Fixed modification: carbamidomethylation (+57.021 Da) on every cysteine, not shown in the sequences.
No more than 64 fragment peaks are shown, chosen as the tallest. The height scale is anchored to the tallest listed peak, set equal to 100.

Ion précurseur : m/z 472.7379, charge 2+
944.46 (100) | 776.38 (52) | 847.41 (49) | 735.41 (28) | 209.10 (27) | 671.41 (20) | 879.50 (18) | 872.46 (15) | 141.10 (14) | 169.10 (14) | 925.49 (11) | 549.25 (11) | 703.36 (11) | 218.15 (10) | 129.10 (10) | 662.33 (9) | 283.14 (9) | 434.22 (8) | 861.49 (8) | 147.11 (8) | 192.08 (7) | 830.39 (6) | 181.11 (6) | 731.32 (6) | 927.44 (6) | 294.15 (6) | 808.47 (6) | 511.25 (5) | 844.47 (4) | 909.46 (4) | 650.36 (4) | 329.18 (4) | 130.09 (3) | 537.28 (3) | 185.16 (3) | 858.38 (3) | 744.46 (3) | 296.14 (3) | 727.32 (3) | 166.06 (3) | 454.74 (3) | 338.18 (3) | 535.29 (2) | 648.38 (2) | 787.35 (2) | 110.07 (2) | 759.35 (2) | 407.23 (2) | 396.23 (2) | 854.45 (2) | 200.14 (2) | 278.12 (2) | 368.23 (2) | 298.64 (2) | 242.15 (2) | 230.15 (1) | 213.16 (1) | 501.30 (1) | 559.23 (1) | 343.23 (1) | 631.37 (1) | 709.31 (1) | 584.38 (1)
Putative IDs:
1. PANLDSEAK | firm
Theoretical neutral mass: 943.4611 Da | Neutral mass: 943.461 Da | Termini: one end was not made by the enzyme | Residues the ladder does not order: S6-E7
Ion assignments:
- 129.10: y1-H2O
- 130.09: y1-NH3
- 141.10: a2
- 147.11: y1
- 169.10: b2
- 200.14: y2-H2O
- 209.10: y4-NH3++
- 218.15: y2
- 283.14: b3
- 329.18: y3-H2O
- 368.23: a4
- 396.23: b4
- 434.22: y4
- 511.25: b5
- 549.25: y5
- 662.33: y6
- 709.31: b7-H2O
- 727.32: b7
- 759.35: y7-NH3
- 776.38: y7
- 830.39: y8-NH3
- 847.41: y8
- 944.46: parent

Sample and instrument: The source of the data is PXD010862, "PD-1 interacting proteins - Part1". Material from Mus musculus was analysed. Recorded for this sample: material: CD4+ effector T cells; extract: Strep-Tactin affinity purification of PD-1 complexes. Digestion: trypsin. Source instrument: Orbitrap Fusion Lumos. Fragment m/z values are singly charged equivalents where a charge could be assigned, and as recorded otherwise.